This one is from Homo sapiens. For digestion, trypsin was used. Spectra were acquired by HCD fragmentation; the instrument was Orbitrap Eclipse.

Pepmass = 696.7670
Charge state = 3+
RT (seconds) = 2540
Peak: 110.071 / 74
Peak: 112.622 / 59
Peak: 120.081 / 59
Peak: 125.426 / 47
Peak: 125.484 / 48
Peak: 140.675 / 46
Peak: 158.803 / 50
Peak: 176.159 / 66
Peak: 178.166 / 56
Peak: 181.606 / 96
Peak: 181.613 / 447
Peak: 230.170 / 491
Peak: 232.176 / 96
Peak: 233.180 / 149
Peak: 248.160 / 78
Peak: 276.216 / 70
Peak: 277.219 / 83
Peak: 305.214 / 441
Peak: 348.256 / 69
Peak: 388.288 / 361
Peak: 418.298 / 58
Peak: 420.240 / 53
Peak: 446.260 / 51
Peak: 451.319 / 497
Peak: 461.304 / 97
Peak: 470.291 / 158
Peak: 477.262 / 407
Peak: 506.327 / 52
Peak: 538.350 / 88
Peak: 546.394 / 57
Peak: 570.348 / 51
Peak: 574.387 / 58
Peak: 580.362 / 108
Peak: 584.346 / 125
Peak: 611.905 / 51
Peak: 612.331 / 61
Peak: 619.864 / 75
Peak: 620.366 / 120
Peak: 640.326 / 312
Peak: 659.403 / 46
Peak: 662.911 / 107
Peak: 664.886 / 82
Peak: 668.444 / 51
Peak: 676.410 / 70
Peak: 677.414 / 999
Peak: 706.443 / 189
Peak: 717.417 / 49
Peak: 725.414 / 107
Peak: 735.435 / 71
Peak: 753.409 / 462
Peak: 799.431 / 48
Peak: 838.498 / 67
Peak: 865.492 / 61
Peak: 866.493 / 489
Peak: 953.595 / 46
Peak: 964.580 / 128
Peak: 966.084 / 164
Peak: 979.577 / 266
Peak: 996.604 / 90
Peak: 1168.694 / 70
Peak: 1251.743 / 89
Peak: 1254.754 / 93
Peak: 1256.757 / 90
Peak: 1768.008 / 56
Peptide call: [+304.2071]-GDYLLLK[+304.2071]PEK[+304.2071] 0.99
Modified residues: a TMTpro tag on the N-terminus, a TMTpro tag on K7 and a TMTpro tag on K10; Chemical formula: C79[13C]21H165N15[15N]6O25; Theoretical neutral mass: 2087.2812 Da; Precursor error: -1.0 ppm; Intensity explained: 49%; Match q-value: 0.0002; Species: Homo sapiens; Observed mass: 2087.279 Da
Fragment matches:
tag ion	305.214
y1	451.319
b2	477.262
internal LK[+304.2071]	546.394
y2	580.362
y5++	611.905
a3	612.331
b3	640.326
y3-H2O	659.403
y6++	668.444
y3	677.414
b7++	706.443
a4	725.414
b4	753.409
a5	838.498
b5	866.493
b6	979.577